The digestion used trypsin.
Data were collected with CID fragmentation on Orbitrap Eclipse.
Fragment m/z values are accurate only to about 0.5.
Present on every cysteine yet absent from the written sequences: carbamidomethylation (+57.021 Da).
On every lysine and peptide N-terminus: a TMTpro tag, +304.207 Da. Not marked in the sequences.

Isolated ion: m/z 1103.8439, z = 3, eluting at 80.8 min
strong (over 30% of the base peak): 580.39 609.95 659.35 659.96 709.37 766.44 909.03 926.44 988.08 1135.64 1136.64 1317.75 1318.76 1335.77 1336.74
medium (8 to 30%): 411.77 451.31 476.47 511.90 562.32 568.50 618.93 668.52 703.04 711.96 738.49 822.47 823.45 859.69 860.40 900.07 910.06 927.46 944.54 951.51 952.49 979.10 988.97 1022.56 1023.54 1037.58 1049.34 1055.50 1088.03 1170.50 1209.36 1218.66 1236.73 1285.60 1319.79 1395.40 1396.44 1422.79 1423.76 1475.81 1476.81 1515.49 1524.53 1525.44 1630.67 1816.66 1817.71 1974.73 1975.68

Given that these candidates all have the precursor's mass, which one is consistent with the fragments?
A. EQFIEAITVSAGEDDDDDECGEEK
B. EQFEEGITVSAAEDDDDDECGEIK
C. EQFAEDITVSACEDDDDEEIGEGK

The answer is A. b and y ions with a match: 25 for A, 5 for B and 5 for C.

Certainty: secure
Assignments: 411.77 -> b4++ | 451.31 -> y1 | 476.47 -> b5++ | 511.90 -> b6++ | 562.32 -> b2 | 568.50 -> b7++ | 580.39 -> y2 | 618.93 -> b8++ | 668.52 -> b9++ | 709.37 -> y3 or b3 | 711.96 -> b10++ | 766.44 -> y4 | 822.47 -> b4 | 823.45 -> b4 isotope | 900.07 -> y13-H2O++ | 909.03 -> y13++ | 926.44 -> y5 | 927.46 -> y5 isotope | 944.54 -> y14++ | 951.51 -> b5 | 952.49 -> b5 isotope | 979.10 -> y15-H2O++ | 988.08 -> y15++ | 1022.56 -> b6 | 1023.54 -> b6 isotope | 1037.58 -> y16++ | 1055.50 -> y6 | 1088.03 -> y17++ | 1135.64 -> b7 | 1136.64 -> b7 isotope | 1170.50 -> y7 | 1218.66 -> b8-H2O | 1236.73 -> b8 | 1285.60 -> y8 | 1317.75 -> b9-H2O | 1318.76 -> b9-H2O isotope | 1335.77 -> b9 | 1336.74 -> b9 isotope | 1422.79 -> b10 | 1423.76 -> b10 isotope | 1475.81 -> b11-H2O | 1515.49 -> y10 | 1630.67 -> y11 | 1816.66 -> y13 | 1817.71 -> y13 isotope | 1974.73 -> y15 | 1975.68 -> y15 isotope